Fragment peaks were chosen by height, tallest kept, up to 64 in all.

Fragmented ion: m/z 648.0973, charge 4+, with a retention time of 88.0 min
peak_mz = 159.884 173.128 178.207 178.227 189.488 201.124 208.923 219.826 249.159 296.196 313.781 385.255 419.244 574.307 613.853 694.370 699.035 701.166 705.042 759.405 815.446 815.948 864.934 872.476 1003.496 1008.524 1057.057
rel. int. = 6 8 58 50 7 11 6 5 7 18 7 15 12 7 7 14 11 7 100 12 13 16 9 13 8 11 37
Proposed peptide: LSLYPGDTIK(gg)ASMLDITRDPLR (strong)
PTMs: a diglycine remnant of ubiquitin on K10
Formula: C113H189N31O36S
Calculated mass: 2588.3632 Da
Explained intensity: 53%
Backbone bonds with an ion: 7 of 21
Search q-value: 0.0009
Stretches of unproven order: L1-S2, G6-I9, A11-D19, P20-R22
Annotation: a(2) 173.128, b(2) 201.124, b(3)-H2O 296.196, y(3) 385.255, y(12)^2 694.370, y(18)^3 705.042, y(19)^3 759.405, y(13)^2 815.446, y(13)^2 M+1 815.948, y(17)^2 1008.524, y(18)^2 1057.057

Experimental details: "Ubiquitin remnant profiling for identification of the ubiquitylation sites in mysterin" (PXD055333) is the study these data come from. In terms of species, the sample is from Homo sapiens. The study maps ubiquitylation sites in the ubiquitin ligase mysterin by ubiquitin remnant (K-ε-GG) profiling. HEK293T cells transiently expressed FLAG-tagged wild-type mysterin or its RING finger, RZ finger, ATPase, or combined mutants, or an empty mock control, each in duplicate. Recorded for this sample: strain: HEK293T; material: cells; genotype: mysterin wild type overexpression; extract: K-ε-GG ubiquitin remnant peptide enrichment. Enzymatic digestion was performed using trypsin. The fragmentation method was HCD, and the measurements were made on Orbitrap Fusion Lumos.